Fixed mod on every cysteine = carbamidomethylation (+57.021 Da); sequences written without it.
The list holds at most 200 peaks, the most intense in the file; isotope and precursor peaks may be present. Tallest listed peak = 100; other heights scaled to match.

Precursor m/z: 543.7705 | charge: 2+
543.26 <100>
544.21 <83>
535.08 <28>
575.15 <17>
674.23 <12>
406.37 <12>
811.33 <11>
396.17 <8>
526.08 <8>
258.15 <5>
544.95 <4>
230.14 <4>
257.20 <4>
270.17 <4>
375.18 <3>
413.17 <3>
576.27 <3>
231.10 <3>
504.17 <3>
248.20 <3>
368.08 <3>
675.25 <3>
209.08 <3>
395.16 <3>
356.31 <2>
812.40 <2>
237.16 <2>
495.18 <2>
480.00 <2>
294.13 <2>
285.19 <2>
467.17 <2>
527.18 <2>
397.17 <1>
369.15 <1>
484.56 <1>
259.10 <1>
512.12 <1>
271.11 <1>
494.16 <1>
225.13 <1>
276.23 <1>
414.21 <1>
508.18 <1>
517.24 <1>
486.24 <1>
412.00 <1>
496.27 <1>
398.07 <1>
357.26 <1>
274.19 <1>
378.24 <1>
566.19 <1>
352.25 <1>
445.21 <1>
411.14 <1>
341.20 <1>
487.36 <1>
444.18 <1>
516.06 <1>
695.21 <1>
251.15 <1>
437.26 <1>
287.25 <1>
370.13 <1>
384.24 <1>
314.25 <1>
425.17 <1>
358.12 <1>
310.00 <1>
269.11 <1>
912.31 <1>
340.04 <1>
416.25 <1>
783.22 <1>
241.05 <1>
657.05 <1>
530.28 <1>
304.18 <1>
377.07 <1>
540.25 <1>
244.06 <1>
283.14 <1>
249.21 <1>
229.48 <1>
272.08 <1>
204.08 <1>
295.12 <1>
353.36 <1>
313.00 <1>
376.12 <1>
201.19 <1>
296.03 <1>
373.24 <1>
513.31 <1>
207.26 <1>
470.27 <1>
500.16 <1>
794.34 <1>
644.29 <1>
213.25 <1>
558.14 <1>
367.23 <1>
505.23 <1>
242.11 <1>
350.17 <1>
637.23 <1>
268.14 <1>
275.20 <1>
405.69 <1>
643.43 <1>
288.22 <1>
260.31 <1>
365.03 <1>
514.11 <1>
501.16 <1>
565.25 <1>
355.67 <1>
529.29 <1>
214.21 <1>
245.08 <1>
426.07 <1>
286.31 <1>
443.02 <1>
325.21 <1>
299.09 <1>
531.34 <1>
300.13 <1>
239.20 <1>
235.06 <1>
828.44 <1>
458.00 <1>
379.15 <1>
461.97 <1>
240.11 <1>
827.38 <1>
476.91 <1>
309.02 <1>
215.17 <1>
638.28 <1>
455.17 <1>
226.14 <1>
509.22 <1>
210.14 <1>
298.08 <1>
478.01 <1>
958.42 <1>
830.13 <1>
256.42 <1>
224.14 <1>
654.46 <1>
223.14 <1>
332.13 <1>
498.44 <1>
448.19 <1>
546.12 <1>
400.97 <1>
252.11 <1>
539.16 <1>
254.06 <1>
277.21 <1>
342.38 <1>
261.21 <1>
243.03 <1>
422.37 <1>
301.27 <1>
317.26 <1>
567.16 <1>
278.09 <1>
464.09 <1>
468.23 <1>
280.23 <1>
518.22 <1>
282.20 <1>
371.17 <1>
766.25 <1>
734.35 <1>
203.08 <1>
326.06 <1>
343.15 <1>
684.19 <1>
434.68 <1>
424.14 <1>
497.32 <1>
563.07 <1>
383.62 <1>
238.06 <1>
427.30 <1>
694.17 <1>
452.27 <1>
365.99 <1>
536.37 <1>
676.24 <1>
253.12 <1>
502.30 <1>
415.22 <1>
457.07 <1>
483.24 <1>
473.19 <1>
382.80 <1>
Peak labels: 375.18 = y3 | 504.17 = y4 | 575.15 = y5 | 674.23 = y6 | 811.33 = y7 | 406.37 = y7^2 | 413.17 = b3 | 512.12 = b4 | 912.31 = b8 | 486.24 = y4-18 | 258.15 = b2-18 | 395.16 = b3-18 | 396.17 = b3-17 | 494.16 = b4-18 | 495.18 = b4-17 | 566.19 = b5-17 | 695.21 = b6-17 | 535.08 = parent-18^2 | 376.12 = y3+i | 397.17 = b3-17+i | 414.21 = b3+i | 496.27 = b4-17+i | 505.23 = y4+i | 513.31 = b4+i | 567.16 = b5-17+i | 576.27 = y5+i | 675.25 = y6+i | 812.40 = y7+i
Leading candidate: QFHVAEAER
Conf.: 99%
Alternatives: none
Formula: C47H71N15O15; Calculated monoisotopic mass: 1085.5254 Da; Precursor error: +1.0 ppm; Explained intensity: 29%; Cleavages seen: 6 of 8; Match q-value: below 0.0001; Source protein: Response regulator aspartate phosphatase A (rapA, Q00828); Measured neutral mass: 1085.526 Da; Order not shown by the fragments: Q1-F2, A7-E8

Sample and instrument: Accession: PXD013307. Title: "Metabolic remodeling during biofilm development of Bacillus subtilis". Sample organism: Bacillus subtilis subsp. subtilis NCIB 3610 = ATCC 6051 = DSM 10. Digestion: trypsin. Peptide fragmentation: HCD. Expect fragment mass errors of up to 0.5 m/z.